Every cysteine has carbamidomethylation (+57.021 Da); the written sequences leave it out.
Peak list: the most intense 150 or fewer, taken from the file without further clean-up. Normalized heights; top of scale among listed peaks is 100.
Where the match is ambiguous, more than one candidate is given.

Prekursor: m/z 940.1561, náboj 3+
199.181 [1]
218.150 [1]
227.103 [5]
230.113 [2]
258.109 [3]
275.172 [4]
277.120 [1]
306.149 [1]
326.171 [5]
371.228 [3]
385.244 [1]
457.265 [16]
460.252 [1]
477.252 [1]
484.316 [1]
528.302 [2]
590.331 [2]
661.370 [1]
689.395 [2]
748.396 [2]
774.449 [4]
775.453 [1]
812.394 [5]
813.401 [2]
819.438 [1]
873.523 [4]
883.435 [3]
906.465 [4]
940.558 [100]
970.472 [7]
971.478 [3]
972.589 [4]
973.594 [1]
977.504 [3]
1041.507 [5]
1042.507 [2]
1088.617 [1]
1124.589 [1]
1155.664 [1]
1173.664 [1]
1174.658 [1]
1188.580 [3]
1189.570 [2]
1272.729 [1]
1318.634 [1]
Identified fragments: 218.150 [y2 +AK] | 275.172 [y3 +G] | 812.394 [y7] | 883.435 [y8 +A] | 970.472 [y9 +S] | 1041.507 [y10 +A] | 1188.580 [y11 +F] | 661.370 [b6] | 774.449 [b7 +I] | 873.523 [b8 +V] | 972.589 [b9 +V] | 1173.664 [b12 +GSG] | 1272.729 [b13 +V] | 371.228 [y4-NH3] | 748.396 [y7-CH4SO] | 819.438 [y8-CH4SO] | 906.465 [y9-CH4SO] | 977.504 [y10-CH4SO] | 1155.664 [b12-H2O] | 227.103 [PE internal] | 230.113 [TGA internal] | 258.109 [GAE internal] | 277.120 [EF internal] | 590.331 [PEHLI internal] | 689.395 [PEHLIV internal] | 775.453 [b7 13C] | 813.401 [y7 13C] | 971.478 [y9 13C] | 973.594 [b9 13C] | 1042.507 [y10 13C] | 1174.658 [b12 13C]
First choice: ALPEHLIVVGSGVTGAEFASAYM[Oxidation]NLGAK
Confidence: 0.90
Mods: oxidation on M23
Elemental formula: C126H200N32O39S
Explained intensity: 38%
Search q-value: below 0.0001
Order not shown by the fragments: A1-L6, G10-G12, T14-E17, Y22-L25, A27-K28

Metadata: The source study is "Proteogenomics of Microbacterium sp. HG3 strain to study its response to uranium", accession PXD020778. Sample species: Microbacterium sp. Conditions of this sample: strain: HG3. Proteins were proteolysed with trypsin. The instrument in this experiment was Q Exactive HF.